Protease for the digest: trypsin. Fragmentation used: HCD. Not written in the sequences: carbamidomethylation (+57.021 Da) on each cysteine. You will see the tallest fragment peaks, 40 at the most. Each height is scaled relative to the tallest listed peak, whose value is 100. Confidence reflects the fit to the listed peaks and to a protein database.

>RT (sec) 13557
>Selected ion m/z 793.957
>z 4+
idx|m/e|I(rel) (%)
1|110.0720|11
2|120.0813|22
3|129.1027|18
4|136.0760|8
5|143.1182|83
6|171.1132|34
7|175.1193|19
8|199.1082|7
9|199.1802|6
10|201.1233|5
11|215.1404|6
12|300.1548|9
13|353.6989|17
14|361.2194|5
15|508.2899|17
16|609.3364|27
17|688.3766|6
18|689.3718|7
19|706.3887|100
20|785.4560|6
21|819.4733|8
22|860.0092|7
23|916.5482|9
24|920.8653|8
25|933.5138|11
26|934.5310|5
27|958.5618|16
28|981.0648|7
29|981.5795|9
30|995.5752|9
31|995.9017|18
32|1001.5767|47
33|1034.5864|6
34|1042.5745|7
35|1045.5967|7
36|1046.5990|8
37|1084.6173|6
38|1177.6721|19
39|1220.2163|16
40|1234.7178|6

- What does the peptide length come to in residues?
  It has 26 residues.

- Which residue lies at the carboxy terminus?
  Arginine, written R.

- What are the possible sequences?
  AVELLRKCLEELQKRFILNLPTFSVR [secure]

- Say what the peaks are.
  706.3887 (y6), 143.1182 (a2), 1001.5767 (y24 3+), 171.1132 (b2), 609.3364 (y5), 120.0813 (immonium F), 175.1193 (y1), 1177.6721 (b19 2+), 508.2899 (y4), 353.6989 (y6 2+), 958.5618 (y23 3+), 933.5138 (y8), 300.1548 (b3), 916.5482 (y15 2+), 1046.5990 (y9), 819.4733 (y7), 920.8653 (y22 3+), 689.3718 (y6-NH3), 981.0648 (y16 2+), 1045.5967 (y17 2+), 860.0092 (y14 2+), 199.1082 (int. PT), 688.3766 (y6-H2O), 1034.5864 (y25 3+), 785.4560 (b19 3+), 361.2194 (y3)